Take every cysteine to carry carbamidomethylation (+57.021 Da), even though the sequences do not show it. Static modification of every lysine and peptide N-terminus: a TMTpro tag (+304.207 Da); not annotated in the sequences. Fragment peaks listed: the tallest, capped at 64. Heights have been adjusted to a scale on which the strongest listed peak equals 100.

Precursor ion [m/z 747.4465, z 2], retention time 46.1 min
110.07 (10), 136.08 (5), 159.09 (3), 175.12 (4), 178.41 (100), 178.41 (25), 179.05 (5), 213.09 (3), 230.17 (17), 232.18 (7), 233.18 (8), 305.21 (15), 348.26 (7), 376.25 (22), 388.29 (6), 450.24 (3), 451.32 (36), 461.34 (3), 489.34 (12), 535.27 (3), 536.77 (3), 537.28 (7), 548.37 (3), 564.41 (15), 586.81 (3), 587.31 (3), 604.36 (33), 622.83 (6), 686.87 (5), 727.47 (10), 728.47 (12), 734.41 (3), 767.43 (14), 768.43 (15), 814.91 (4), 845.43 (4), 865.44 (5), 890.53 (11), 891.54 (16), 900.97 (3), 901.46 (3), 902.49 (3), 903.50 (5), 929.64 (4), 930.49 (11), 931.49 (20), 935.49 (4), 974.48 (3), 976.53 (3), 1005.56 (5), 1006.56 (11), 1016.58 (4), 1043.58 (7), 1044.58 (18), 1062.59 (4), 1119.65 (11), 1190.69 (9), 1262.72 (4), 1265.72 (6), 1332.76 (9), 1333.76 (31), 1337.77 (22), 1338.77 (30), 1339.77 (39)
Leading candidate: AIDYYLK (99%)
Molecular formula: C59[13C]14H114N10[15N]4O18 | Theoretical neutral mass: 1492.8787 Da | Mass error: -0.1 ppm | Matched intensity: 29% | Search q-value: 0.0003 | Organism: Homo sapiens | Observed mass: 1492.878 Da | Residues the ladder does not order: none
Peak assignments: y1 = 451.32; y2 = 564.41; y3 = 727.47; y4 = 890.53; y5 = 1005.56; b1 = 376.25; b2 = 489.34; b3 = 604.36; b4 = 767.43; b5 = 930.49; b6 = 1043.58; a1 = 348.26; a2 = 461.34; a5 = 902.49; imm Y = 136.08; tag ion = 305.21

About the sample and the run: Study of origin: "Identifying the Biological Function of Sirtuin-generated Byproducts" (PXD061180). Material from Homo sapiens was analysed. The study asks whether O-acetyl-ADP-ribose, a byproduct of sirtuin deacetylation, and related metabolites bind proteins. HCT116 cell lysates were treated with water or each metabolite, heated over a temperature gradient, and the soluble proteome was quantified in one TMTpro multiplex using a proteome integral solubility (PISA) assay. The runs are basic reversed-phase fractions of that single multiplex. Sample conditions: strain: HCT116; material: cell lysate; extract: soluble fraction after 48-58 °C heat gradient; multiplexed treatments: water control, O-acetyl-ADP-ribose, ADP-ribose, nicotinamide, NAD, AMP (1 mM each). The protein sample was treated with trypsin for digestion. Peptides were fragmented with HCD and the spectra were recorded on Orbitrap Fusion Lumos.